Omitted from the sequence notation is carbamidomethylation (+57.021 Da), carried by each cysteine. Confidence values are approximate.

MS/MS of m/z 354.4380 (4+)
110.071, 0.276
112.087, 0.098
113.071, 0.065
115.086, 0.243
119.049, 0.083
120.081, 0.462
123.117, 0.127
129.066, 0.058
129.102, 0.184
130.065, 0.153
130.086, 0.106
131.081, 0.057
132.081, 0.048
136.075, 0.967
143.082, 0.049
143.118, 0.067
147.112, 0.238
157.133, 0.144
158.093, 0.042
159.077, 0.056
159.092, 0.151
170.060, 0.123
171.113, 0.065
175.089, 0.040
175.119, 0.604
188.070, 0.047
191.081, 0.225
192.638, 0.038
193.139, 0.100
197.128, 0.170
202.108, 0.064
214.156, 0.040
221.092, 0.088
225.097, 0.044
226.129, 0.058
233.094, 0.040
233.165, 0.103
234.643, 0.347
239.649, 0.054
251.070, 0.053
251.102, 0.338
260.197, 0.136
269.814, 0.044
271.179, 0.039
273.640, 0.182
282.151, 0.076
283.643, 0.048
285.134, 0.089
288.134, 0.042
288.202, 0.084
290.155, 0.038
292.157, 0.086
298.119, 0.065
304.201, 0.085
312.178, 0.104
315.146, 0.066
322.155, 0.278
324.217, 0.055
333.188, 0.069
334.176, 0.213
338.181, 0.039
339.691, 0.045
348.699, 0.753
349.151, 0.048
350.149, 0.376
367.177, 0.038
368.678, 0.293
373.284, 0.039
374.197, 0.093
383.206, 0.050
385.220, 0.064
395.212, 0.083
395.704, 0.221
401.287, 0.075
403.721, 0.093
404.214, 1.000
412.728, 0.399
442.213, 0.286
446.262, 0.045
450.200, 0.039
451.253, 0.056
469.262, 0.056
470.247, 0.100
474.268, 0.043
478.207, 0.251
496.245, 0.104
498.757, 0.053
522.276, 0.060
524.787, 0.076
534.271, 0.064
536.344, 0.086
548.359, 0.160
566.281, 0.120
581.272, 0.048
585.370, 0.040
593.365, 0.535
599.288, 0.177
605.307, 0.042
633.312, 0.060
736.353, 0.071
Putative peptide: YWQIQLDRHR [high, 99%]
Mods: none
Molecular formula: C64H95N21O16
Explained intensity: 45%
Cleavages seen: 8 of 9
Fragment annotation:
ion	m/z
immonium H	110.071
immonium R-NH3	112.087
immonium Y	136.075
y1-NH3+	158.093
immonium W	159.092
y1+	175.119
y3-NH3++	226.129
y3++	234.643
y4-NH3++	283.643
y4++	292.157
y2+	312.178
WQ internal	315.146
a2+	322.155
y5-H2O++	339.691
y5++	348.699
b2+	350.149
LDR internal	385.220
y6-H2O++	403.721
y6-NH3++	404.214
y6++	412.728
y3-NH3+	451.253
b3+	478.207
LDRH internal	522.276
y8-NH3++	524.787
y4-NH3+	566.281

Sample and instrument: Species in the dataset: Homo sapiens and Mus musculus. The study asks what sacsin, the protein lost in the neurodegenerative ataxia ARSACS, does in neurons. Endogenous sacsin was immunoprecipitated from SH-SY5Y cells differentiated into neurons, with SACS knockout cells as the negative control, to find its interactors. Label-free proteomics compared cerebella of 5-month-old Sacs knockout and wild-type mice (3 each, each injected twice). Sample conditions: strain: C57BL/6; material: cerebellum; genotype: wild type; extract: whole tissue lysate (8 M urea); method: Orbitrap Exploris 480. The digesting enzyme was trypsin. MS/MS fragmentation: HCD.